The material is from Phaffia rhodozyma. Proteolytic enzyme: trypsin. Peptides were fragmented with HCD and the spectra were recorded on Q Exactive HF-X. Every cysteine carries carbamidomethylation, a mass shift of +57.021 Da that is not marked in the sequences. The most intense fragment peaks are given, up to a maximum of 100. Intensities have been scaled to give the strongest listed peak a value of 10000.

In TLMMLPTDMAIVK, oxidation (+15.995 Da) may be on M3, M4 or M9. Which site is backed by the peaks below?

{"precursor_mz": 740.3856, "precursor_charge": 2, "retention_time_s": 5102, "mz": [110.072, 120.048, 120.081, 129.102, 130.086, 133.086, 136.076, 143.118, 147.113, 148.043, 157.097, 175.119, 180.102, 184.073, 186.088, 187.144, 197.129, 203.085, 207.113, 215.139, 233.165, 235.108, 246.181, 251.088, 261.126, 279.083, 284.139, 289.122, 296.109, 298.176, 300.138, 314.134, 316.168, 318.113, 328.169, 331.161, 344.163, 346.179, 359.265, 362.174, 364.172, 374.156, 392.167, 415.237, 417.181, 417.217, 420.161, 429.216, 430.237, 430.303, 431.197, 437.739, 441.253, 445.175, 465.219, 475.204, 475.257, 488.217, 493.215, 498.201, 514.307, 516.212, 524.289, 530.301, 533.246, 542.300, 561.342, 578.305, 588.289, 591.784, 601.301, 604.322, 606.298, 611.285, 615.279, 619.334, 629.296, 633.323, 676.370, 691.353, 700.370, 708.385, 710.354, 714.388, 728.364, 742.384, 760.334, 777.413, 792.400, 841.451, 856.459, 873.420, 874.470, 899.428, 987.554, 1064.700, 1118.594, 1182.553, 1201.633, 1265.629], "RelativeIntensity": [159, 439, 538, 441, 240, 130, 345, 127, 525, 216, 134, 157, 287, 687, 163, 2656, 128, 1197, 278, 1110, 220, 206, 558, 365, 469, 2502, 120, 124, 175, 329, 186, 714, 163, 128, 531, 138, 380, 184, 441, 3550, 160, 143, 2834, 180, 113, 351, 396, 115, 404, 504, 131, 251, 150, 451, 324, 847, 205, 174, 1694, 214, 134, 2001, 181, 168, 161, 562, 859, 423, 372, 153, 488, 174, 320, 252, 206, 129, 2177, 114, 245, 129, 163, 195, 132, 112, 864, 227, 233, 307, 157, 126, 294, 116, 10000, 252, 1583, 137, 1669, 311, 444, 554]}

Localized to M3: TLM(+15.99)MLPTDMAIVK. The observation of b3 at 362.174 and y10 at 1118.594 is consistent with M3 and inconsistent with M4. Agreement with b3 at 362.174, b4 at 493.215 and y8 at 874.470 is found for M3 but not for M9.

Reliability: firm
Interpreted peaks:
ion	m/z
y1-H2O	129.102
y1-NH3	130.086
y1	147.113
a2	187.144
b2-H2O	197.129
internal MA	203.085
b2	215.139
y2	246.181
internal M(+15.99)M-CO	251.088
internal LM(+15.99)	261.126
internal M(+15.99)M	279.083
b3-CH4SO	298.176
internal PTD	314.134
internal MAI	316.168
internal DMA	318.113
b3-H2O	344.163
y3	359.265
b3	362.174
internal LM(+15.99)M	392.167
internal MAIV	415.237
b4-CH4SO	429.216
y4	430.303
internal DMAI	431.197
y8++	437.739
internal PTDM	445.175
a4	465.219
b4-H2O	475.204
b4	493.215
internal PTDMA	516.212
b5-CH4SO	542.300
y5	561.342
a5	578.305
b5-H2O	588.289
b5	606.298
internal PTDMAI	629.296
y11++	633.323
y6	676.370
parent-CH4SO++	708.385
y7	777.413
y8-H2O	856.459
y8	874.470
y9	987.554
y10	1118.594
y11-CH4SO	1201.633
y11	1265.629